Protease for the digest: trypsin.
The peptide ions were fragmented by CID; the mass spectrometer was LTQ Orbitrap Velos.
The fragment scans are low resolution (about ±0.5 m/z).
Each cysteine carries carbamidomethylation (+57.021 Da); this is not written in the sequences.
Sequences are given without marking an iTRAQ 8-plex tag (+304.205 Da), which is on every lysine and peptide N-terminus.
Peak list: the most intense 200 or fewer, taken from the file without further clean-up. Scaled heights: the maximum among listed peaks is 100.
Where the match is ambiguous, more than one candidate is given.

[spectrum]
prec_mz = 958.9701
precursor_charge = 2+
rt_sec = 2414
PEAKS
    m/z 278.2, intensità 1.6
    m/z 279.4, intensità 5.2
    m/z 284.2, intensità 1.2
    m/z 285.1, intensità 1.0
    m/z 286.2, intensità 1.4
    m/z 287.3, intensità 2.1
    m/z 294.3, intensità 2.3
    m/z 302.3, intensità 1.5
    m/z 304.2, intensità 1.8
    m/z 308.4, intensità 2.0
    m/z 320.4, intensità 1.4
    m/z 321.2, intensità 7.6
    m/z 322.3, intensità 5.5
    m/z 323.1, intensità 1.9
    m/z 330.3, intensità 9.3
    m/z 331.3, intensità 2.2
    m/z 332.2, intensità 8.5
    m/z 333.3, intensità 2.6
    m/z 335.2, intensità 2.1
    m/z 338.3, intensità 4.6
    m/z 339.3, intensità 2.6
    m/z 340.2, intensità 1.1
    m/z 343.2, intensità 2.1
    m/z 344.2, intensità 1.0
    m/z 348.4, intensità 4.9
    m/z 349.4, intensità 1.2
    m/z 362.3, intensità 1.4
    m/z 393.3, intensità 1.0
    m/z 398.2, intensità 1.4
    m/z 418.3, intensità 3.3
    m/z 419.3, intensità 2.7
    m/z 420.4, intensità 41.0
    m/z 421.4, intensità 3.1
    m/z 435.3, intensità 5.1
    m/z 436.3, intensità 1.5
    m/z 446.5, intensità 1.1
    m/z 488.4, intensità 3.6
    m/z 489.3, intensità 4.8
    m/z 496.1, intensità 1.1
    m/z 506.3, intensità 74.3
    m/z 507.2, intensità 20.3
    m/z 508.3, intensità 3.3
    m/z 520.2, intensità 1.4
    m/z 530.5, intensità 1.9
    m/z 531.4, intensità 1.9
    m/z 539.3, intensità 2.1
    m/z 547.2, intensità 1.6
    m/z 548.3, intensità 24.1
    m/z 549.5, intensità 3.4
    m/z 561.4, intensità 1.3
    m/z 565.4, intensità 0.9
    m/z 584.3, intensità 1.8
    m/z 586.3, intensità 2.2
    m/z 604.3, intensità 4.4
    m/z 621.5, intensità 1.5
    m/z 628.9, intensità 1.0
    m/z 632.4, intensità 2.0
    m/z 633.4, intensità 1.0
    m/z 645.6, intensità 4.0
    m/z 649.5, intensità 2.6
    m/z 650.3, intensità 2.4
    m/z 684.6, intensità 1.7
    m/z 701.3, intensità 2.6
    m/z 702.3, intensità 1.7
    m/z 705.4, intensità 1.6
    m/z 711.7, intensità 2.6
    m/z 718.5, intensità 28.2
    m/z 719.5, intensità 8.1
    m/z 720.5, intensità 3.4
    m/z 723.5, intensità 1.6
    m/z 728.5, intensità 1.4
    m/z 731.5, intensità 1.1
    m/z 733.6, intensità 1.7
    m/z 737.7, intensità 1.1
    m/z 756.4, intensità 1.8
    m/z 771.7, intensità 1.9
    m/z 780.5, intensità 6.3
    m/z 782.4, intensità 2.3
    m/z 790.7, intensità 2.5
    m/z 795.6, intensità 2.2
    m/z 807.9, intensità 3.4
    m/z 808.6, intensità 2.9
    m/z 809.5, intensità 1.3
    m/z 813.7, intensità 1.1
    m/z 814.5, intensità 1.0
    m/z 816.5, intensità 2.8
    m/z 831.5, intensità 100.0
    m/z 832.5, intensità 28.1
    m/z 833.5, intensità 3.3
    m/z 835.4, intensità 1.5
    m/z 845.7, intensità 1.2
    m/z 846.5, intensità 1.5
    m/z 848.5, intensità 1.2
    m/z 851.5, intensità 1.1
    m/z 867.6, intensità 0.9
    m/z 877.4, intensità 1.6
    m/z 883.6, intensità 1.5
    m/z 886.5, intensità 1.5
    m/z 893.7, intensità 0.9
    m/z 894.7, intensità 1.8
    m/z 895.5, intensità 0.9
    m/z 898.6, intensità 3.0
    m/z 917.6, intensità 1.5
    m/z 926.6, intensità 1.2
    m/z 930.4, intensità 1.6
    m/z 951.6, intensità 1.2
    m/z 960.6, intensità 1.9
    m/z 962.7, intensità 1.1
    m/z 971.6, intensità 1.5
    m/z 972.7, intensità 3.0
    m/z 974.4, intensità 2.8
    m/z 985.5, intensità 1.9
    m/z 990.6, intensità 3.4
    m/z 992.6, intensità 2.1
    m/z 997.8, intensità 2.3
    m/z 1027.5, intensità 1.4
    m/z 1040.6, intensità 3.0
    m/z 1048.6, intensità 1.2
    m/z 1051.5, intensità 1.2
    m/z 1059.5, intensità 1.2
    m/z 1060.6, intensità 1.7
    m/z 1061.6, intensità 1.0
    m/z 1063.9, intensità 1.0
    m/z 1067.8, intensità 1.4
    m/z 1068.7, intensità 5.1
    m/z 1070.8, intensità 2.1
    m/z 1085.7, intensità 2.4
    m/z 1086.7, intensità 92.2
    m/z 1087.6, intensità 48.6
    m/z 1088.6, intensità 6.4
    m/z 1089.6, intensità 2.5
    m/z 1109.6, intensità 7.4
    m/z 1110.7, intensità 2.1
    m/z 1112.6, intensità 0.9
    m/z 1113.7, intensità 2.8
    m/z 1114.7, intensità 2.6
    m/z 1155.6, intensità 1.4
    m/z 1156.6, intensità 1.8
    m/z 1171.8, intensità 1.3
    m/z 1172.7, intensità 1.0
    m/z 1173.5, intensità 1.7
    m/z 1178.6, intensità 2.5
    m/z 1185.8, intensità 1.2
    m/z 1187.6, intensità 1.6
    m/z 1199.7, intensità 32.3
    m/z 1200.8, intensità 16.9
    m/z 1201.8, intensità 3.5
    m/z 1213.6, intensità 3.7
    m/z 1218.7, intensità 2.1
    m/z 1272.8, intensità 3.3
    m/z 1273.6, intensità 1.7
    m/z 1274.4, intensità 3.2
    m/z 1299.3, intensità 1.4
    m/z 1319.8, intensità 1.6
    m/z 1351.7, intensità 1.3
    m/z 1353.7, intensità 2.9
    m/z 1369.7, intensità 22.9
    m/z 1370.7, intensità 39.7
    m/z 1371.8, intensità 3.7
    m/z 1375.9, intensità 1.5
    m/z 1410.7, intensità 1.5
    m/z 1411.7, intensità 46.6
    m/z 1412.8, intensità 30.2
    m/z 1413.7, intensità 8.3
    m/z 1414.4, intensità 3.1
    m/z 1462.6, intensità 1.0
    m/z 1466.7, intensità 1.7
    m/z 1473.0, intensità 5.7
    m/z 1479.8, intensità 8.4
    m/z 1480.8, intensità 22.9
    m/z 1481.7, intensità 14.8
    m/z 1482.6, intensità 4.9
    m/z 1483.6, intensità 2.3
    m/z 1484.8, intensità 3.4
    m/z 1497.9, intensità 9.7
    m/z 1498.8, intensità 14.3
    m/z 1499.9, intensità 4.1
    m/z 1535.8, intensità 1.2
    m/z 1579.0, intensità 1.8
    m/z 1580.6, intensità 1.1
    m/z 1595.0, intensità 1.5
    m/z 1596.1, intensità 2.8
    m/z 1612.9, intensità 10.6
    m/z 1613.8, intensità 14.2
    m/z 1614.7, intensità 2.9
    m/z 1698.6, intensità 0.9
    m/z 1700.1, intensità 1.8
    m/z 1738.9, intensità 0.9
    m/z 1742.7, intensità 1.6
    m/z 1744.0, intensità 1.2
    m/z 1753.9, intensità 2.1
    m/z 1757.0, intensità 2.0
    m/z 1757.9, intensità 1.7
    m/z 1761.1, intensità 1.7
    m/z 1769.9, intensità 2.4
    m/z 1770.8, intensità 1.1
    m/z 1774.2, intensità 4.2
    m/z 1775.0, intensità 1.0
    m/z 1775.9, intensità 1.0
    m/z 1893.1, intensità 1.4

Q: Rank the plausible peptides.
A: DQPYYDIPDAPYR
Assignment confidence: 0.99
Could also be: none

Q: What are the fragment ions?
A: 831.5 y(7), 1086.7 b(6), 506.3 y(4), 1087.6 b(6) M+1, 1411.7 b(9), 420.4 b(1), 1199.7 b(7), 1412.8 b(9) M+1, 718.5 y(6), 832.5 y(7) M+1, 548.3 b(2), 1480.8 y(12)-NH3, 1369.7 y(11), 507.2 y(4) M+1, 1200.8 b(7) M+1, 1481.7 y(12)-NH3 M+1, 1497.9 y(12), 1479.8 y(12)-H2O, 719.5 y(6) M+1, 321.2 y(2)-NH3, 1109.6 y(9), 780.5 a(4), 1068.7 b(6)-H2O, 435.3 y(3), 489.3 y(4)-NH3, 338.3 y(2), 604.3 y(5)-NH3, 645.6 b(3), 488.4 y(4)-H2O, 418.3 y(3)-NH3, 1272.8 y(10), 421.4 b(1) M+1, 808.6 b(4), 701.3 y(6)-NH3, 1110.7 y(9) M+1, 436.3 y(3) M+1, 809.5 b(4) M+1

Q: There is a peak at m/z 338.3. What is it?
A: Peak at m/z 338.3, assigned y(2): the last 2 residues (YR), charge 1+.

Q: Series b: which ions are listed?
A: b1, b2, b3, b4, b6, b7 and b9.

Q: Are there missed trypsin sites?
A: None were missed.